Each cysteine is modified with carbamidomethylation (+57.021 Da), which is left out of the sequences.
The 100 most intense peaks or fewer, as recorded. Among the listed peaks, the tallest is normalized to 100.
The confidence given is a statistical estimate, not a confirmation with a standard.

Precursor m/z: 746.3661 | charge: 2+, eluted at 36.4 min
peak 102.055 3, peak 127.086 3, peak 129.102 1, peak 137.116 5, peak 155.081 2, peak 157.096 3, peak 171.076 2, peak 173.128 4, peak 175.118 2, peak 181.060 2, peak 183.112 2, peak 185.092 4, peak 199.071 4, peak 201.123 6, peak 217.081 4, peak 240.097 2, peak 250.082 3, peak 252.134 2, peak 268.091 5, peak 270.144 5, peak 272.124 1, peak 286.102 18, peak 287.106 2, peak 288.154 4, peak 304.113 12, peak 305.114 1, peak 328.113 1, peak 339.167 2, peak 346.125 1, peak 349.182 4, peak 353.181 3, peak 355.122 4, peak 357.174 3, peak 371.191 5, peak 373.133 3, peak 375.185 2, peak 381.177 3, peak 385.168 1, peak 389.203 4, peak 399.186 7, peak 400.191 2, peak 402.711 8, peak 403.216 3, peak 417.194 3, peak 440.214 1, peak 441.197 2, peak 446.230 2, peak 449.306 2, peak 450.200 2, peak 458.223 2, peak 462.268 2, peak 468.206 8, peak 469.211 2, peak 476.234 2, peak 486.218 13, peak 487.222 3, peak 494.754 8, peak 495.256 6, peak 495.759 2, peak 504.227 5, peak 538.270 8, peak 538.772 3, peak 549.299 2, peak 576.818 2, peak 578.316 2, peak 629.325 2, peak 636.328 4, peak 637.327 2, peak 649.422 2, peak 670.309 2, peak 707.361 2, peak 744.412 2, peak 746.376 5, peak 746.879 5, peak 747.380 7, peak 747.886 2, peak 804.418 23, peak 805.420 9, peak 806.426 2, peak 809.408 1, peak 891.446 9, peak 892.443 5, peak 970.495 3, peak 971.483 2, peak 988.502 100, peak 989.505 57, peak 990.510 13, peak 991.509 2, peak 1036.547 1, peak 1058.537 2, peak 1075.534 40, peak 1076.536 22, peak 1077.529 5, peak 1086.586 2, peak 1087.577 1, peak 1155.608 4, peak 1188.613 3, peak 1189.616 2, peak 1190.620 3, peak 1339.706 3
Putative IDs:
#1 ESSLSPSPASSISSR, probability 99%
Formula: C60H102N18O26
Bonds covered: 12 of 14
From protein: Nuclear factor of activated T-cells, cytoplasmic 3 (NFATC3, Q12968)
Protein positions: 159-173
Organism: Homo sapiens
Observed mass: 1490.718 Da
Marked peaks:
m/z 102.055: a1
m/z 157.096: int SP-CO
m/z 173.128: int SL-CO
m/z 175.118: y1
m/z 183.112: int SL-H2O
m/z 185.092: int SP
m/z 199.071: b2-H2O
m/z 201.123: int SL
m/z 217.081: b2
m/z 270.144: int SSL-H2O
m/z 272.124: int SPS
m/z 286.102: b3-H2O
m/z 287.106: b3-H2O isotope
m/z 288.154: int SSL
m/z 304.113: b3
m/z 305.114: b3 isotope
m/z 349.182: y3
m/z 353.181: int PSPA
m/z 375.185: int SSLS
m/z 389.203: a4
m/z 399.186: b4-H2O
m/z 400.191: b4-H2O isotope
m/z 402.711: y8^2+
m/z 403.216: y8^2+ isotope
m/z 417.194: b4
m/z 440.214: int PSPAS
m/z 446.230: y9^2+
m/z 462.268: y4
m/z 476.234: a5
m/z 486.218: b5-H2O
m/z 487.222: b5-H2O isotope
m/z 494.754: y10^2+
m/z 495.256: y10^2+ isotope
m/z 495.759: y10^2+ 2nd isotope
m/z 504.227: b5
m/z 538.270: y11^2+
m/z 538.772: y11^2+ isotope
m/z 549.299: y5
m/z 629.325: y13-H2O^2+
m/z 636.328: y6
m/z 637.327: y6 isotope
m/z 707.361: y7
m/z 804.418: y8
m/z 805.420: y8 isotope
m/z 806.426: y8 2nd isotope
m/z 891.446: y9
m/z 892.443: y9 isotope
m/z 970.495: y10-H2O
m/z 971.483: y10-NH3
m/z 988.502: y10
m/z 989.505: y10 isotope
m/z 990.510: y10 2nd isotope
m/z 991.509: y10 3rd isotope
m/z 1075.534: y11
m/z 1076.536: y11 isotope
m/z 1188.613: y12
m/z 1189.616: y12 isotope
m/z 1190.620: y12 2nd isotope

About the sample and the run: Sample from Homo sapiens. The sample: extract: whole proteome; method: triplex SILAC (light/medium/heavy), basic reversed-phase fractionation, Q Exactive; silac mix: light lenalidomide 1 uM, medium lenalidomide 10 uM, heavy DMSO; fraction: 16. The proteins had been digested by trypsin. The spectra were recorded with HCD fragmentation.